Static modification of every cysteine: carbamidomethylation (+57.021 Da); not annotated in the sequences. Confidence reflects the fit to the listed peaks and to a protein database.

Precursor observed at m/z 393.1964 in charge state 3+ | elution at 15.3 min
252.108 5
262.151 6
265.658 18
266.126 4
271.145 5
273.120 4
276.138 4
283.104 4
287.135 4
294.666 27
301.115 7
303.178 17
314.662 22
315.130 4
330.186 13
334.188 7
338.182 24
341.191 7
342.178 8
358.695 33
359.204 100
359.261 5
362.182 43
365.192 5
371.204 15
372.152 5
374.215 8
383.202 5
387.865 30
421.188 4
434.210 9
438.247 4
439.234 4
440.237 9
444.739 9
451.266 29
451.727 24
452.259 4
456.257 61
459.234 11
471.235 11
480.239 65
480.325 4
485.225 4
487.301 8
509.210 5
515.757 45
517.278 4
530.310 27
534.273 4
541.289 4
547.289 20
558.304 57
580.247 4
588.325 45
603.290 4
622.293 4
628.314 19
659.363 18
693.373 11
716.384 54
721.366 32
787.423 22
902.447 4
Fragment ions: 338.182 y2; 451.266 y3; 588.325 y4; 294.666 y4²⁺; 659.363 y5; 330.186 y5²⁺; 716.384 y6; 358.695 y6²⁺; 787.423 y7; 902.447 y8; 451.727 y8²⁺; 480.239 y9²⁺; 515.757 y10²⁺; 276.138 b3; 471.235 y9-H2O²⁺; 266.126 internal-GAH; 301.115 internal-GDAG; 315.130 internal-AGDA
Best hit: FAGDAGAHLYR (secure, 99%)
Modifications: none
Monoisotopic mass: 1176.5676 Da
Error: -0.2 ppm
Share of listed intensity explained: 40%
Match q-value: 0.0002
Organism: Myxococcus xanthus

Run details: Source species: Myxococcus xanthus DK 1622. Conditions of this sample: strain: DK1622 background; material: cells. The protein sample was treated with trypsin for digestion. Setup: Orbitrap Exploris 480, HCD.